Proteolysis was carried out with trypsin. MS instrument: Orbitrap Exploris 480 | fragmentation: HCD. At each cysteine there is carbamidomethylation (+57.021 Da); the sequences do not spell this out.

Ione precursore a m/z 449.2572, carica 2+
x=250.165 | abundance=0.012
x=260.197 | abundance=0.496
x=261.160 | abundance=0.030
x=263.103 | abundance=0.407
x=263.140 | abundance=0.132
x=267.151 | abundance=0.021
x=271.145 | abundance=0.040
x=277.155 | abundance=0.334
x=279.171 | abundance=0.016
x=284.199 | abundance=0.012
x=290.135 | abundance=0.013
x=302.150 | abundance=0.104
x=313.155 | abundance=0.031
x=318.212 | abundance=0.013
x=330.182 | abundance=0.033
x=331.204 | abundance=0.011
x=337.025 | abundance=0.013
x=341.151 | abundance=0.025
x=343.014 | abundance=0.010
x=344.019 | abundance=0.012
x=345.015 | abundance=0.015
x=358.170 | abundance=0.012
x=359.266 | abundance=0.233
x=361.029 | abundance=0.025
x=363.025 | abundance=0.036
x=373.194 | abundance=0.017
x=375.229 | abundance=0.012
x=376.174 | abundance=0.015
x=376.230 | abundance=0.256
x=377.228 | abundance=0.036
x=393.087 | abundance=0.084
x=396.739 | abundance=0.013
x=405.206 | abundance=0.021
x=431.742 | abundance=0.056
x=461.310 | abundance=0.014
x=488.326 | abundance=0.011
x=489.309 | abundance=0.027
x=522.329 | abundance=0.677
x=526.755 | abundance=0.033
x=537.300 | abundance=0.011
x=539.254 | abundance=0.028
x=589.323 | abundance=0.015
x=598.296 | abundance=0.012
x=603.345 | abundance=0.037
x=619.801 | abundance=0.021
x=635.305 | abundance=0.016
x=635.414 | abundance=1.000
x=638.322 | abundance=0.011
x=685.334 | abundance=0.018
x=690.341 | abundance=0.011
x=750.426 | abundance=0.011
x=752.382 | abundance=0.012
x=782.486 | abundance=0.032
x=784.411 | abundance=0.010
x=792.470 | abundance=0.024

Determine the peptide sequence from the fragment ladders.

Precursor neutral mass is 896.500 Da (m/z 449.2572, charge state 2+).

y series, C-terminal end first, starting from the mass of water plus a proton (19.018):
y2 260.197: +241.179 = a mass that would fit K + L/I
y3 359.266: +99.069 = V
y4 522.329: +163.063 = Y
y5 635.414: +113.085 = L/I
y6 782.486: +147.072 = F
Last y -> MH+ (whole peptide): 115.02 = D

We read the b series from the N-terminus, starting from a proton (1.007):
b2 263.103: +262.096 = a mass that would fit D + F, or M + M
b4 539.254: +276.151 = a mass that would fit L/I + Y
b5 638.322: +99.068 = V
How far from the last b ion to MH+ minus water? 241.17 = a mass that would fit K + L/I

Together the steps give DFLYV{241.179}, with each open stretch written as its mass. L is written for L/I.

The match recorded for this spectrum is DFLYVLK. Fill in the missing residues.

Gap 241.179 -> LK (241.179)
The whole peptide comes to 896.501 Da, against 896.500 measured.

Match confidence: confident
Ion assignments: y2 = 260.197; int FL = 261.160; b2 = 263.103; int YV = 263.140; int LY = 277.155; y5^2 = 318.212; y3 = 359.266; int LYVL = 489.309; y4 = 522.329; b4 = 539.254; y5 = 635.414; b5 = 638.322; y6 = 782.486